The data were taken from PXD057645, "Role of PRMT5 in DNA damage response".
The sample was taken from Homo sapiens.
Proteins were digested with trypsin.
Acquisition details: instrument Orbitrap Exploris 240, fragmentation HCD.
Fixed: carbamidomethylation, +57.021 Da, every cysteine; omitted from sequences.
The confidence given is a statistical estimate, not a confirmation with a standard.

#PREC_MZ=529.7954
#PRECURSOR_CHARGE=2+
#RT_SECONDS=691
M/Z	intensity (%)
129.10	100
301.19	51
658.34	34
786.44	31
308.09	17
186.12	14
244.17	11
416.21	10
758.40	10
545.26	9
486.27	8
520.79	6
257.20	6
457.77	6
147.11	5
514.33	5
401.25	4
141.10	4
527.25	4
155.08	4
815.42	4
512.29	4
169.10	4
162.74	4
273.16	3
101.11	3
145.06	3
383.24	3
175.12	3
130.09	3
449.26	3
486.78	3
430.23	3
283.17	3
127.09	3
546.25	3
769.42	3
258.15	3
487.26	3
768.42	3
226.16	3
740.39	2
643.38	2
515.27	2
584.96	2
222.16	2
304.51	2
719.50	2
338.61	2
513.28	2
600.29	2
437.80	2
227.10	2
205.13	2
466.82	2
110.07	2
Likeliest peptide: SGKKLEDGPK
Chance of being right: 0.99
Lower-ranked matches: none found
Molecular formula: C45H79N13O16
Calculated mass: 1057.5768 Da
Error: -0.5 ppm
Bonds covered: 9 of 9
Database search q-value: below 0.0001
Order taken from the database: none
Peak labels: y1-18 = 129.10, y3 = 301.19, y6 = 658.34, y7 = 786.44, int GK = 186.12, y2 = 244.17, y4 = 416.21, b7 = 758.40, y5 = 545.26, y9^2+ = 486.27, p-18^2+ = 520.79, int KK = 257.20, y8^2+ = 457.77, y1 = 147.11, b5 = 514.33, b4 = 401.25, y5-18 = 527.25, int GP = 155.08, b8 = 815.42, b3 = 273.16, Imm-K = 101.11, b2 = 145.06, b4-18 = 383.24, y1-17 = 130.09, y8-17^2+ = 449.26, y3-18 = 283.17, int GP-28 = 127.09, y7-18 = 768.42, y2-18 = 226.16, b7-18 = 740.39, b6 = 643.38